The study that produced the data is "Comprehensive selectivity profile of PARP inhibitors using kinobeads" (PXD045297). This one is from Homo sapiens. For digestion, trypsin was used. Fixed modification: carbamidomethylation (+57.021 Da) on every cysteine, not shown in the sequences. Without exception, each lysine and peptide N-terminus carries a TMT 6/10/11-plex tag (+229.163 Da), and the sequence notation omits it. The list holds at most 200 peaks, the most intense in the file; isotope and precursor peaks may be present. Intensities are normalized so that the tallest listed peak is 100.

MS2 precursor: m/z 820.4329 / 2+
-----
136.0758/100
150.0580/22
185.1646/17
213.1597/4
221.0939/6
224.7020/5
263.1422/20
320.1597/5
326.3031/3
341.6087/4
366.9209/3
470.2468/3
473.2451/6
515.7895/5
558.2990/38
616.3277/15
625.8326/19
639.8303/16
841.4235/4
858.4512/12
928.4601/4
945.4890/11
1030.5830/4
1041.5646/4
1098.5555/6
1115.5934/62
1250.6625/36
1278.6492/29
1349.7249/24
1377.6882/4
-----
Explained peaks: 150.0580 y1, 263.1422 y2, 616.3277 b3, 858.4512 b5, 945.4890 b6, 473.2451 b6++, 1115.5934 b8, 558.2990 b8++, 1278.6492 b9, 639.8303 b9++, 841.4235 b5-NH3, 928.4601 b6-NH3, 1098.5555 b8-NH3, 1250.6625 a9, 185.1646 internal VL-CO, 213.1597 internal VL, 221.0939 internal GY, 320.1597 internal GYV, 136.0758 immonium Y
Leading candidate: RDDLESLGYVLM 99%
Modified residues: only the fixed ones | Chemical formula: C69[13C]4H119N16[15N]O23S | Calculated monoisotopic mass: 1638.8490 Da | Error: +1.4 ppm | Explained intensity: 84% | Termini: one end was not made by the enzyme | Order not fixed by the main ion series: R1-D3, L4-E5, L7-G8